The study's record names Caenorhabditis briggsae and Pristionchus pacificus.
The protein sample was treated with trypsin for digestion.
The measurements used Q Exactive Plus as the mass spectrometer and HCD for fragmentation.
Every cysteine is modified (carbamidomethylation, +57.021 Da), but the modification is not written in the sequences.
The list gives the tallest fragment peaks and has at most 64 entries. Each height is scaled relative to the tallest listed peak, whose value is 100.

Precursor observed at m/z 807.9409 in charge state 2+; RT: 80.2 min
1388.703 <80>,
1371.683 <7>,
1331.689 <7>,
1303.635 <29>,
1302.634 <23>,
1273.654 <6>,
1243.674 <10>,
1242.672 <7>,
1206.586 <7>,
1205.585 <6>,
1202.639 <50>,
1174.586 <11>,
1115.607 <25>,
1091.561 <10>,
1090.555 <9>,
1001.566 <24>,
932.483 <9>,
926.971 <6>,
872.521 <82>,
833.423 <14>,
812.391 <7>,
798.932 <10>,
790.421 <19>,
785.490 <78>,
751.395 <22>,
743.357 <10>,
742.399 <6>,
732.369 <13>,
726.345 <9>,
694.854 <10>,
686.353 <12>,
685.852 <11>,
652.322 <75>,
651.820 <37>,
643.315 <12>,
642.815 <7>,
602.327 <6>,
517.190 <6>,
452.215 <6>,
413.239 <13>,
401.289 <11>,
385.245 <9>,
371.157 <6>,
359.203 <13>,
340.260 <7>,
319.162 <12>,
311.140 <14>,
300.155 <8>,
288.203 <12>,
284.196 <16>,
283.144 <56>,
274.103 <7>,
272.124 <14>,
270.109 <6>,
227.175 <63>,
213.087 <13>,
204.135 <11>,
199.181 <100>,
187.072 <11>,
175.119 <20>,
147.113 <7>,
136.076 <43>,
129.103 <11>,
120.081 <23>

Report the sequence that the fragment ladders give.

Precursor m/z 807.9409, charge 2+, neutral mass 1613.867 Da.

y series, C-terminal end first, starting from the mass of water plus a proton (19.018):
y1 175.119: +156.101 = R
y2 288.203: +113.084 = L/I
y3 401.289: +113.086 = L/I
y ion 785.490: +384.201 = residues not identified by this step
y ion 872.521: +87.031 = S
y ion 1001.566: +129.045 = E
y ion 1115.607: +114.041 = N
y ion 1202.639: +87.032 = S
y ion 1331.689: +129.050 = E
y ion 1388.703: +57.014 = G
How far from the last y ion to MH+? 226.17 = tentatively L/I + L/I

The b series is read from the N-terminus and starts from a proton (1.007):
b2 227.175: +226.168 = tentatively L/I + L/I
b3 284.196: +57.021 = G
b4 413.239: +129.043 = E
b ion 743.357: +330.118 = residues not identified by this step

So far the sequence reads [226.168 Da]GESNES[384.201 Da]LLR, with masses in place of the unread parts. Mass does not tell L from I, so L stands for either.

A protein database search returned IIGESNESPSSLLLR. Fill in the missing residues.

226.168 = II (calculated 226.168)
384.201 = PSSL (calculated 384.201)
The peptide's calculated mass is 1613.862 Da.

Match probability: 0.99
Peak annotations:
y1 175.119
y2 288.203
y3 401.289
y7 785.490
y8 872.521
y9 1001.566
y10 1115.607
y11 1202.639
y12 1331.689
y13 1388.703
y13++ 694.854
y14++ 751.395
b2 227.175
b3 284.196
b4 413.239
b7 743.357
y13-NH3 1371.683
y13-H2O++ 685.852
y14-H2O++ 742.399
a2 199.181
a4 385.245
prec-H2O++ 798.932
int(GE) 187.072
int(SPS) 272.124
int(GES) 274.103
int(IGE) 300.155
int(LLL) 340.260
y13-H2O++ isotope 686.353